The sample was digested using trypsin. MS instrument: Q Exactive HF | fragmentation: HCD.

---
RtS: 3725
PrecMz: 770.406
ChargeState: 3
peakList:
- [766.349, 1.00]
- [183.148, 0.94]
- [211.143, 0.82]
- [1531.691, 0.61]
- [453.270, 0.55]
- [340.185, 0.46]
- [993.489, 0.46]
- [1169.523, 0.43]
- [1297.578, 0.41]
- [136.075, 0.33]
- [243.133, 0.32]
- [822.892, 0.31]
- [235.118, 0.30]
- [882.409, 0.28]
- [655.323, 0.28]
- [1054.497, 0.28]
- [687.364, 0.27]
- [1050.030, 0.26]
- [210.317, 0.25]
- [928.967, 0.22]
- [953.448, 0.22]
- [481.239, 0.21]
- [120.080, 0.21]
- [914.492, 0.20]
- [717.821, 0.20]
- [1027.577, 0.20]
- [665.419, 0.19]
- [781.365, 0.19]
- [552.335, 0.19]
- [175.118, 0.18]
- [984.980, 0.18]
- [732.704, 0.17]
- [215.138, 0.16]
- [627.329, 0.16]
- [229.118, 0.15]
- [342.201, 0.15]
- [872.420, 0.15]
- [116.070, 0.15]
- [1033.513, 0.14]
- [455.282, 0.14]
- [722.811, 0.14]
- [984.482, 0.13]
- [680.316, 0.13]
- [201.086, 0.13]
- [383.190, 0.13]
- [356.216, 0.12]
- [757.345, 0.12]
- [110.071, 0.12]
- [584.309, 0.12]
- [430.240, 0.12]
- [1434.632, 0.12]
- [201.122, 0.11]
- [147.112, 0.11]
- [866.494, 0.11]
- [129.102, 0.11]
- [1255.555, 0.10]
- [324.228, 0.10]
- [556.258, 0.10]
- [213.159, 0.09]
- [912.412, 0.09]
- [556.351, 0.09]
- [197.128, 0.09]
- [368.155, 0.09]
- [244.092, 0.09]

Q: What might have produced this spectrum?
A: LPLEIVLPHQDTATTTMC(+57.02)LR, probability 99%

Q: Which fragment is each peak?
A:
| m/z | ion |
|---|---|
| 110.071 | Imm-H |
| 175.118 | y1 |
| 183.148 | a2 |
| 211.143 | b2 |
| 213.159 | internal IV |
| 215.138 | internal LE-CO |
| 235.118 | internal PH |
| 243.133 | internal LE |
| 244.092 | internal QD |
| 324.228 | b3 |
| 340.185 | internal PLE |
| 342.201 | internal EIV |
| 356.216 | internal LEI |
| 453.270 | b4 |
| 455.282 | internal LEIV |
| 552.335 | internal PLEIV |
| 665.419 | b6 |
| 680.316 | y5 |
| 717.821 | y12^2 |
| 732.704 | y19^3 |
| 757.345 | y13-H2O^2 |
| 766.349 | y13^2 |
| 781.365 | y6 |
| 822.892 | y14^2 |
| 872.420 | y15^2 |
| 882.409 | y7 |
| 928.967 | y16^2 |
| 953.448 | y8 |
| 984.482 | y17-H2O^2 |
| 984.980 | y17-NH3^2 |
| 993.489 | y17^2 |
| 1050.030 | y18^2 |
| 1054.497 | y9 |
| 1169.523 | y10 |
| 1297.578 | y11 |
| 1434.632 | y12 |
| 1531.691 | y13 |